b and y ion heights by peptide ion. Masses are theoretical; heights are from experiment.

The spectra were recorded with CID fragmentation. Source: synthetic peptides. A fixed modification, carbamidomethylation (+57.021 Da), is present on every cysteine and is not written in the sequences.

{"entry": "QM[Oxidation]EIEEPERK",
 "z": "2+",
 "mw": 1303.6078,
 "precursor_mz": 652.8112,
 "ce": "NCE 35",
 "mass_to_charge": [276.10, 303.21, 329.68, 405.14, 432.26, 450.74, 515.26, 518.23, 529.31, 579.76, 588.78, 658.35, 776.31, 787.39, 873.37, 900.48, 1002.41, 1029.52, 1158.51, 1176.56],
 "I": [453, 3152, 96, 736, 268, 728, 784, 976, 9999, 7197, 3755, 2529, 1942, 4611, 57, 1932, 1064, 2114, 552, 264],
 "ann": ["b2", "y2", "y5^2", "b3", "y3", "y7^2", "y8^2", "b4", "y4", "b9^2", "y9^2", "y5", "b6", "y6", "b7", "y7", "b8", "y8", "b9", "y9"]}

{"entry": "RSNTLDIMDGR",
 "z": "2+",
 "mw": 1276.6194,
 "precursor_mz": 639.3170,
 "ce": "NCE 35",
 "mass_to_charge": [232.14, 244.14, 296.15, 344.17, 347.17, 353.66, 358.18, 400.72, 410.21, 459.23, 478.21, 517.75, 523.75, 552.26, 561.27, 572.32, 591.29, 687.34, 706.32, 800.43, 819.40, 920.45, 931.47, 1034.49, 1046.49, 1103.52, 1121.53],
 "I": [4492, 113, 14, 7, 93, 91, 111, 103, 44, 122, 115, 130, 60, 81, 54, 301, 5165, 5634, 425, 626, 144, 254, 335, 207, 9999, 311, 554],
 "ann": ["y2", "b2", "y5^2", "b6^2", "y3", "y6^2", "b3", "b7^2", "y7^2", "b4", "y4", "y9^2", "b9^2", "b10^2", "y10^2", "b5", "y5", "b6", "y6", "b7", "y7", "y8", "b8", "y9", "b9", "b10", "y10"]}

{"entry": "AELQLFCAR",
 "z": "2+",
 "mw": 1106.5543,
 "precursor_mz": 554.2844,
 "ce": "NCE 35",
 "mass_to_charge": [175.12, 201.09, 246.16, 277.13, 314.17, 397.70, 406.19, 442.23, 454.24, 666.34, 702.38, 794.40, 862.41, 907.48, 933.45, 1036.52],
 "I": [776, 1894, 1177, 214, 2617, 397, 5234, 2444, 9999, 7909, 3061, 5307, 904, 2817, 1037, 11],
 "ann": ["y1", "b2", "y2", "y4^2", "b3", "y6^2", "y3", "b4", "y7^2", "y5", "b6", "y6", "b7", "y7", "b8", "y8"]}

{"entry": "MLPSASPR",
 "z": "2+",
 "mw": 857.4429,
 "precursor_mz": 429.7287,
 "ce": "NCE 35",
 "mass_to_charge": [175.12, 245.13, 259.14, 272.17, 307.67, 342.18, 359.20, 364.21, 500.25, 517.27, 587.29, 614.33, 684.34, 727.41],
 "I": [34, 1771, 9, 46, 9999, 37, 140, 12, 113, 91, 21, 3881, 17, 39],
 "ann": ["y1", "b2", "y5^2", "y2", "y6^2", "b3", "y3", "y7^2", "b5", "y5", "b6", "y6", "b7", "y7"]}

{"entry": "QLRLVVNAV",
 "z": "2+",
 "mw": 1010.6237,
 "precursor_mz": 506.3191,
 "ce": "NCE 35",
 "mass_to_charge": [189.12, 242.15, 256.17, 303.17, 305.71, 355.24, 402.23, 412.26, 447.78, 501.30, 511.34, 610.40, 614.39, 709.47, 770.49, 823.51, 883.57, 894.55],
 "I": [475, 81, 2, 873, 11, 104, 781, 2024, 9999, 1, 133, 1776, 130, 2463, 254, 1191, 27, 532],
 "ann": ["y2", "b2", "b4^2", "y3", "b5^2", "b6^2", "y4", "b7^2", "b8^2", "y5", "b4", "b5", "y6", "b6", "y7", "b7", "y8", "b8"]}

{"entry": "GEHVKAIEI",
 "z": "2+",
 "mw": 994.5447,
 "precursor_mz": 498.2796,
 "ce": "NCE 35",
 "mass_to_charge": [187.07, 212.10, 261.14, 276.15, 287.18, 311.67, 324.13, 336.72, 368.21, 374.23, 405.25, 423.20, 432.73, 445.27, 469.77, 551.29, 573.36, 622.33, 672.43, 735.41, 809.49, 864.46],
 "I": [210, 27, 972, 52, 22, 87, 1811, 16, 770, 273, 9999, 3569, 8114, 321, 412, 482, 2113, 747, 2401, 4848, 477, 2849],
 "ann": ["b2", "b4^2", "y2", "b5^2", "y5^2", "b6^2", "b3", "y6^2", "b7^2", "y3", "y7^2", "b4", "b8^2", "y4", "y8^2", "b5", "y5", "b6", "y6", "b7", "y7", "b8"]}

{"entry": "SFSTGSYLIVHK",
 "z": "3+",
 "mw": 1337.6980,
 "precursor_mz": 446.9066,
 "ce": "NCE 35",
 "mass_to_charge": [147.11, 192.12, 235.11, 248.67, 284.17, 305.21, 322.14, 383.24, 386.74, 423.19, 430.26, 458.77, 480.21, 496.32, 509.29, 552.81, 567.24, 596.80, 609.41, 626.34, 730.30, 772.47, 843.39, 859.50, 916.53, 1104.60],
 "I": [115, 9, 1152, 63, 48, 51, 76, 335, 25, 19, 106, 147, 18, 167, 453, 9999, 23, 27, 82, 213, 28, 18, 7, 10, 28, 1],
 "ann": ["y1", "y3^2", "b2", "y4^2", "y2", "y5^2", "b3", "y3", "y6^2", "b4", "y7^2", "y8^2", "b5", "y4", "y9^2", "y10^2", "b6", "b11^2", "y5", "y11^2", "b7", "y6", "b8", "y7", "y8", "y10"]}

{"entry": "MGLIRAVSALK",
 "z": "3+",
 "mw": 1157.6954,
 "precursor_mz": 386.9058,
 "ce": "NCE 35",
 "mass_to_charge": [147.11, 166.12, 189.07, 209.64, 259.17, 260.20, 286.17, 294.69, 302.15, 331.23, 371.23, 372.74, 414.74, 415.24, 418.27, 450.26, 485.82, 506.80, 517.33, 571.34, 588.37, 642.38, 741.44, 744.47, 828.48, 857.56, 899.51],
 "I": [272, 6, 846, 30, 66, 72, 194, 17, 535, 245, 9999, 850, 186, 111, 782, 134, 3510, 130, 92, 42, 170, 64, 39, 5, 12, 2, 155],
 "ann": ["y1", "y3^2", "b2", "y4^2", "y5^2", "y2", "b5^2", "y6^2", "b3", "y3", "b7^2", "y7^2", "b8^2", "b4", "y4", "b9^2", "y9^2", "b10^2", "y5", "b5", "y6", "b6", "b7", "y7", "b8", "y8", "b9"]}

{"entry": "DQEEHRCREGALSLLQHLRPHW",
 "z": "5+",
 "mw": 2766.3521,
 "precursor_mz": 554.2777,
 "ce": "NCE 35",
 "mass_to_charge": [171.58, 199.11, 205.10, 220.11, 244.09, 282.49, 298.16, 319.13, 320.12, 325.18, 342.16, 354.70, 362.87, 371.16, 373.14, 398.17, 400.56, 414.18, 439.21, 467.27, 487.26, 490.95, 494.56, 502.18, 523.57, 556.24, 561.26, 595.31, 598.96, 600.34, 605.00, 620.76, 639.24, 643.86, 649.27, 658.35, 684.79, 700.40, 708.39, 710.38, 741.33, 764.43, 784.85, 795.34, 799.08, 809.41, 828.95, 841.39, 845.45, 855.09, 884.78, 897.93, 955.37, 961.96, 973.51, 1030.49, 1086.60, 1087.03, 1111.47, 1133.60, 1213.61, 1262.64],
 "I": [22, 89, 791, 55, 1077, 53, 78, 104, 52, 58, 263, 111, 608, 99, 419, 139, 329, 201, 1170, 704, 953, 569, 655, 773, 1680, 120, 487, 2290, 194, 9999, 483, 483, 559, 6064, 617, 767, 1954, 623, 2529, 1137, 2435, 335, 1562, 129, 63, 213, 206, 3999, 1482, 37, 86, 1106, 28, 723, 194, 23, 26, 21, 2, 2, 4, 2],
 "ann": ["y2^2", "y4^3", "y1", "y3^2", "b2", "y6^3", "y4^2", "b7^3", "b5^2", "y7^3", "y2", "y5^2", "y8^3", "b8^3", "b3", "b6^2", "y9^3", "b9^3", "y3", "y11^3", "y7^2", "y12^3", "b12^3", "b4", "b13^3", "b8^2", "b14^3", "y4", "b15^3", "y9^2", "y15^3", "b9^2", "b5", "y10^2", "b10^2", "y16^3", "b11^2", "y11^2", "y5", "y17^3", "b12^2", "y13^2", "b13^2", "b6", "y19^3", "b20^3", "y14^2", "b14^2", "y6", "b21^3", "y21^3", "b15^2", "b7", "b16^2", "y7", "b17^2", "y8", "b18^2", "b8", "y18^2", "b20^2", "y20^2"]}

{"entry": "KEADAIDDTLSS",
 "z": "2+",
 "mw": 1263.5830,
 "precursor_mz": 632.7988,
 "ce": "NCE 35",
 "mass_to_charge": [193.08, 258.14, 306.17, 329.18, 372.18, 407.21, 444.21, 480.22, 515.25, 522.24, 536.76, 580.28, 628.33, 637.27, 743.36, 750.35, 821.39, 858.38, 936.42, 959.43, 1007.45, 1072.52, 1136.50, 1159.55],
 "I": [1067, 468, 257, 428, 121, 256, 1109, 1022, 2097, 1256, 2315, 7089, 15, 66, 1181, 1053, 473, 960, 308, 2541, 583, 9999, 292, 335],
 "ann": ["y2", "b2", "y3", "b3", "b7^2", "y4", "b4", "b9^2", "b5", "y5", "b10^2", "b11^2", "b6", "y6", "b7", "y7", "y8", "b8", "y9", "b9", "y10", "b10", "y11", "b11"]}